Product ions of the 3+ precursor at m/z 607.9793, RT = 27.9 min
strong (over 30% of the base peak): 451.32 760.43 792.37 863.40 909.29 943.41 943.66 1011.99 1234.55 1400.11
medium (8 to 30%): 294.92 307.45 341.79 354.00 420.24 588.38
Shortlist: {"(tmtpro)-DEGEGAAGAGDHK(tmtpro)": "99%"}
Modifications: a TMTpro tag on the N-terminus and a TMTpro tag on K13
Theoretical neutral mass: 1820.9150 Da
Error: +0.6 ppm
Share of listed intensity explained: 51%
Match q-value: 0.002
Fragment assignments:
420.24 → b_1
451.32 → y_1
588.38 → y_2
760.43 → y_4
792.37 → b_5
863.40 → b_6
1234.55 → b_11

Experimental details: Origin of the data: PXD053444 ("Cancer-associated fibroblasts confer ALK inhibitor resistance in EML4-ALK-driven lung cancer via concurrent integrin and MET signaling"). The biological material was derived from Homo sapiens. The sample: run type: fraction series; extract: whole proteome (no phospho-enrichment); tmt channels: vehicle (DMSO) or ALK inhibitor (AL1), monoculture or coculture with fibroblasts, 4 replicates each; fraction: 24. The proteins underwent trypsin digestion. MS/MS acquired on Q Exactive.